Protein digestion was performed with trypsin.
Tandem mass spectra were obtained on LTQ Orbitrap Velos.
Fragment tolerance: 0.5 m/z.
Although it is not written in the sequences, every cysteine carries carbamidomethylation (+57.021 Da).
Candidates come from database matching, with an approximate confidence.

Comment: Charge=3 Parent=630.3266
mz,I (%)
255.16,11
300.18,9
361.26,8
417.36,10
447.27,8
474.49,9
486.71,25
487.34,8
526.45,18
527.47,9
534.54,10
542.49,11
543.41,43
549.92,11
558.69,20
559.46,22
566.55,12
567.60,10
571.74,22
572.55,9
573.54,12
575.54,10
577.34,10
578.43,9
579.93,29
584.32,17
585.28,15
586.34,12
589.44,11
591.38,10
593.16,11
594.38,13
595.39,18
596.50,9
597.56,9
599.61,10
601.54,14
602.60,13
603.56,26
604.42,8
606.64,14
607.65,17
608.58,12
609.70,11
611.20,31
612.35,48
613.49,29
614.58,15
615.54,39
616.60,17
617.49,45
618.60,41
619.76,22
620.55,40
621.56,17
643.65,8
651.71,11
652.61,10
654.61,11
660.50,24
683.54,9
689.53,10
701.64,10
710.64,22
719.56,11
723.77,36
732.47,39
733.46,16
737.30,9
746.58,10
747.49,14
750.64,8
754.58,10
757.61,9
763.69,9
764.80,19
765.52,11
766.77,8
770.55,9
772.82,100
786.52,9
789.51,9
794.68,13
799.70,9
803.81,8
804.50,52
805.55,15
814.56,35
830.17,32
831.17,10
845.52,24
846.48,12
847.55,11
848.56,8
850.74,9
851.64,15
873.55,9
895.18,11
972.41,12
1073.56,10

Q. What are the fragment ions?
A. 804.50 -> y8, 543.41 -> b11++, 615.54 -> y13++ or b13++, 814.56 -> b17++, 603.56 -> y5, 660.50 -> y6 or b6, 559.46 -> b5, 805.55 -> y8 iso1, 747.49 -> y7, 786.52 -> y8-H2O, 474.49 -> y4, 873.55 -> b9, 604.42 -> y5 iso1

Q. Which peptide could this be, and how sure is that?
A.
1. QAPDFTAAAVLGSGEIVDK	very likely